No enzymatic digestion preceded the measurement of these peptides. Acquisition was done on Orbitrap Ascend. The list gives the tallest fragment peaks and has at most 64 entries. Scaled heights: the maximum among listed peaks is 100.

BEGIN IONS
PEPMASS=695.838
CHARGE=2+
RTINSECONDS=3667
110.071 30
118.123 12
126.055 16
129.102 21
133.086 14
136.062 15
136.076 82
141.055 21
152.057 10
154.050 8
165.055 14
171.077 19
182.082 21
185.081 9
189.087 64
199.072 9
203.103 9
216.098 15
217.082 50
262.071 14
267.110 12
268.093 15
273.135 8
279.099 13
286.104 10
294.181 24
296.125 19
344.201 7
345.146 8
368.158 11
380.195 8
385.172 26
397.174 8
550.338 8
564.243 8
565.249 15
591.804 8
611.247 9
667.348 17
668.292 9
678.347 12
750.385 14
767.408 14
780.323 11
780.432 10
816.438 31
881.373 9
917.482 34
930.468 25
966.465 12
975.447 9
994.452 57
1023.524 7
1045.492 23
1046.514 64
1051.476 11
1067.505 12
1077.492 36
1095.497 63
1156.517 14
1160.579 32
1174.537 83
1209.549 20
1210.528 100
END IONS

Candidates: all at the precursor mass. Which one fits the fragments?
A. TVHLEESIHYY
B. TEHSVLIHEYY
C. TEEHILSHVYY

B, sequence TEHSVLIHEYY.

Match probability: 99%
Peaks accounted for: {"y1": 182.082, "y2": 345.146, "y4": 611.247, "y8": 1023.524, "y9": 1160.579, "b3": 368.158, "b6": 667.348, "b7": 780.432, "b8": 917.482, "b9": 1046.514, "a2": 203.103, "int IHE": 380.195, "imm(H)": 110.071, "imm(Y)": 136.076}
Apparently also in the isolation window: SEEDYRTLTNY [z=2] - b2 217.082, y2 296.125, y3 397.174, y6 767.408, b6 780.323, y7 930.468, b8 994.452, y8 1045.492, b9 1095.497, y9 1174.537, b10 1209.549